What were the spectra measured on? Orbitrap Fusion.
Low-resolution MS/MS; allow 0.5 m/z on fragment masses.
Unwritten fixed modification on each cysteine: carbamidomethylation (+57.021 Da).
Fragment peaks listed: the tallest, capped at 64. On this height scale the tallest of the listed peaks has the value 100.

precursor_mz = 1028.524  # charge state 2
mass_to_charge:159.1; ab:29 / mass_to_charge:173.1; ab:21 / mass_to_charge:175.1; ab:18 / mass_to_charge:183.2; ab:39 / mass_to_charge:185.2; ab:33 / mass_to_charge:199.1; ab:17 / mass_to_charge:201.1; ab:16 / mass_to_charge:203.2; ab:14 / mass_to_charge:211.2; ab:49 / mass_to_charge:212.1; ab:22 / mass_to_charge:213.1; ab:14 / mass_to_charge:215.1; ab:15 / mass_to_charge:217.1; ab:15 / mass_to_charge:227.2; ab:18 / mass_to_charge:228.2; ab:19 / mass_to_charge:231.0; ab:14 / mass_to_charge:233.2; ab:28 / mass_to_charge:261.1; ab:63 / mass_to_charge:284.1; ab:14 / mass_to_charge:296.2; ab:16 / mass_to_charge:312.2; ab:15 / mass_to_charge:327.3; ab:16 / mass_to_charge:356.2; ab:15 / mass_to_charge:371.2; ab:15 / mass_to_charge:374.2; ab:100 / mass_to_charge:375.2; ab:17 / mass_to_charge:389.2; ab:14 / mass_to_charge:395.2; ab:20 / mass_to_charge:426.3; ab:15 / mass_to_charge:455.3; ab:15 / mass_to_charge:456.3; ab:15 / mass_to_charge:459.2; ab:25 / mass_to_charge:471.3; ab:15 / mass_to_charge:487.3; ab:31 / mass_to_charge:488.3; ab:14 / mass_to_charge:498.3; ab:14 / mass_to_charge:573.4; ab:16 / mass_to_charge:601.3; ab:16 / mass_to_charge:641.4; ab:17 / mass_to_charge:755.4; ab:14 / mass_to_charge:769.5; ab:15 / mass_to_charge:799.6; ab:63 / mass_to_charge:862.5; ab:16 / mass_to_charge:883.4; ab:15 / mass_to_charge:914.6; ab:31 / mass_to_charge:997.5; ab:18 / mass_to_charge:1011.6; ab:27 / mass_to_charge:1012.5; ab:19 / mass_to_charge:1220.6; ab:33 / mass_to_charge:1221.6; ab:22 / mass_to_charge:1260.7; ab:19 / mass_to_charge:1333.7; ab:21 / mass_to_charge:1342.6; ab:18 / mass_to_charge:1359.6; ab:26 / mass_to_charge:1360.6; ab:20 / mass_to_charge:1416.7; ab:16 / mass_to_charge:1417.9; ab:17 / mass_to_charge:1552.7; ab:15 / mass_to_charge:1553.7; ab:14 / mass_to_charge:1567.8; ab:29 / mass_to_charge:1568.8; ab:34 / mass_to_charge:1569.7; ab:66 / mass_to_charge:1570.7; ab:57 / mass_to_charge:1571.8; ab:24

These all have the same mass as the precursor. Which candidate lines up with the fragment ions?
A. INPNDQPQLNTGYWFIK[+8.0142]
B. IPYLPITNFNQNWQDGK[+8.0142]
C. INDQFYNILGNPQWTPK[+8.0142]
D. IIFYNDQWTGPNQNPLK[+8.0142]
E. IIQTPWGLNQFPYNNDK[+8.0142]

(B)

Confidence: 99%
Interpreted peaks:
m/z 212.1: y2
m/z 327.3: y3
m/z 455.3: y4
m/z 641.4: y5
m/z 755.4: y6
m/z 883.4: y7
m/z 997.5: y8
m/z 1359.6: y11
m/z 1569.7: y13
m/z 211.2: b2
m/z 374.2: b3
m/z 487.3: b4
m/z 1342.6: y11-NH3
m/z 1552.7: y13-NH3
m/z 914.6: y15-H2O++
m/z 356.2: b3-H2O
m/z 183.2: a2
m/z 459.2: a4
m/z 159.1: Imm-W
m/z 375.2: b3 iso1
m/z 1360.6: y11 iso1
m/z 1553.7: y13-NH3 iso1
m/z 1570.7: y13 iso1